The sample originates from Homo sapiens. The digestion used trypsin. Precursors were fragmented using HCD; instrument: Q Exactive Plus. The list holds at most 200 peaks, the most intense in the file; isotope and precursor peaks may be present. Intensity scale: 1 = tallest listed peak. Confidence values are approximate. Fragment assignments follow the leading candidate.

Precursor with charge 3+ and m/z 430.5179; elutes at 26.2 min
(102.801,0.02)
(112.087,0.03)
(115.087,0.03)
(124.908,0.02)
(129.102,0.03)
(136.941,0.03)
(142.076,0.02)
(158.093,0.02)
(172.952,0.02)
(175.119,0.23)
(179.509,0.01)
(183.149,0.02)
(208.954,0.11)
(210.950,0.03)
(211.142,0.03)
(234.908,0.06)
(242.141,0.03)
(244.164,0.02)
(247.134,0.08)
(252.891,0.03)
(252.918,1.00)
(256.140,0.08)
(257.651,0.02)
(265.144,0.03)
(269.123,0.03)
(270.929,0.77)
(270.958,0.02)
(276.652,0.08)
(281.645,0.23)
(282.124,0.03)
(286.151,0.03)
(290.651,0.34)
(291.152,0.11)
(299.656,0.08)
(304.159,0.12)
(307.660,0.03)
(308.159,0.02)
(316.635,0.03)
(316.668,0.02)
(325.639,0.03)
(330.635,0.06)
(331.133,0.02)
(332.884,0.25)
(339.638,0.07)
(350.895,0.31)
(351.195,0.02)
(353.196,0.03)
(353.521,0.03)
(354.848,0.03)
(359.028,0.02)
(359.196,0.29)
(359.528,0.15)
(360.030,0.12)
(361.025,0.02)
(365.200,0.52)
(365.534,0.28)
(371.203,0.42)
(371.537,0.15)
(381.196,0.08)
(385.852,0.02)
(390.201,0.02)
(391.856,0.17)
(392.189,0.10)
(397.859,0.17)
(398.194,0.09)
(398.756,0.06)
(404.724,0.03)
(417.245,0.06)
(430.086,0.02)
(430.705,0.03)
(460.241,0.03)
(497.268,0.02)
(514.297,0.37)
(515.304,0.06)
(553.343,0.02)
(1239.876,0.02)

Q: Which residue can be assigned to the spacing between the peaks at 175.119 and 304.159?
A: Gap 129.040: glutamate (E), residue mass 129.043.

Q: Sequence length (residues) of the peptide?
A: 9 residues long.

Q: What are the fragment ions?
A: 175.119 (y1) | 304.159 (y2) | 417.245 (y3) | 514.297 (y4) | 257.651 (y4++) | 286.151 (b2) | 158.093 (y1-NH3) | 497.268 (y4-NH3) | 269.123 (b2-NH3) | 256.140 (b4-H3PO4++) | 339.638 (b5-H3PO4++) | 397.859 (precursor-H3PO4+++) | 112.087 (imm(R-NH3)) | 398.194 (precursor-H3PO4+++ iso1) | 515.304 (y4 iso1)

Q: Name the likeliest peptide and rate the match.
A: {"ERS[+79.9663]RS[+79.9663]PIER": "99%"}

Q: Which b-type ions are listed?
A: b2.

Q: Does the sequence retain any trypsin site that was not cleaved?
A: n = 2; after R2 and R4.

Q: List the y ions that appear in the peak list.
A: y1, y2, y3 and y4.

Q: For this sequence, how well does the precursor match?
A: The computed m/z is 430.5182; the error is therefore -0.6 ppm.